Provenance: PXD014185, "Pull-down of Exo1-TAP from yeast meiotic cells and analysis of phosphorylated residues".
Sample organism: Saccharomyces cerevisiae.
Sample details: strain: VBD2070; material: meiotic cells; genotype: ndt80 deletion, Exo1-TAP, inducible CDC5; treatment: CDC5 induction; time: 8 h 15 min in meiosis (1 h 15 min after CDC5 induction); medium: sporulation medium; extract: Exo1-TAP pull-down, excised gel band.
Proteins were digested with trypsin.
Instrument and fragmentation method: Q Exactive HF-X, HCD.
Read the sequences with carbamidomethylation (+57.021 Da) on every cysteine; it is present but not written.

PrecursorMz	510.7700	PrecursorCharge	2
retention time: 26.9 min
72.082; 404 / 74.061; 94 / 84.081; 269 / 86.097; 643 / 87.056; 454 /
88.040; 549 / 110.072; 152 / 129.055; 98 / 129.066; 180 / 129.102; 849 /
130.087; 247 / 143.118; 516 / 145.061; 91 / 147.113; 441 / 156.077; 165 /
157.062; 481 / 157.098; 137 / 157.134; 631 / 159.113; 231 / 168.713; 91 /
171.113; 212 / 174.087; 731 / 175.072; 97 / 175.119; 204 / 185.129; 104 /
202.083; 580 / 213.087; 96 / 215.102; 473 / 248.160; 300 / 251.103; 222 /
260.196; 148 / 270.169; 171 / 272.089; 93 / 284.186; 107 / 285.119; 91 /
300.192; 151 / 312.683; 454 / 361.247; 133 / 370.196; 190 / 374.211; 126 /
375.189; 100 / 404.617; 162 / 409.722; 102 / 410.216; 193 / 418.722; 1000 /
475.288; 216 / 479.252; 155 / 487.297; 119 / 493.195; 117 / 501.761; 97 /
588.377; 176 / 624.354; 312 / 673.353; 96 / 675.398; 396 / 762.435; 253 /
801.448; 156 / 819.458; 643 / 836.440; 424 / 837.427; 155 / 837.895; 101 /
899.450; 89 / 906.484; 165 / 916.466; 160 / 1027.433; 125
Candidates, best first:
* NSGSSLNLTK	99%
Modified residues: none
Elemental formula: C41H73N13O17
Monoisotopic mass: 1019.5247 Da
Cleavages seen: 9 of 9
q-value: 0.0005
Organism: Saccharomyces cerevisiae
Observed mass: 1019.525 Da
Identified fragments: 129.102 -> y1-H2O, 174.087 -> a2, 86.097 -> immonium L/I, 819.458 -> y8, 202.083 -> b2, 87.056 -> a1, 147.113 -> y1, 675.398 -> y6, 248.160 -> y2, 84.081 -> immonium K-NH3, 762.435 -> y7, 130.087 -> y1-NH3, 475.288 -> y4, 588.377 -> y5, 906.484 -> y9, 801.448 -> y8-H2O, 361.247 -> y3, 501.761 -> prec-H2O++, 74.061 -> immonium T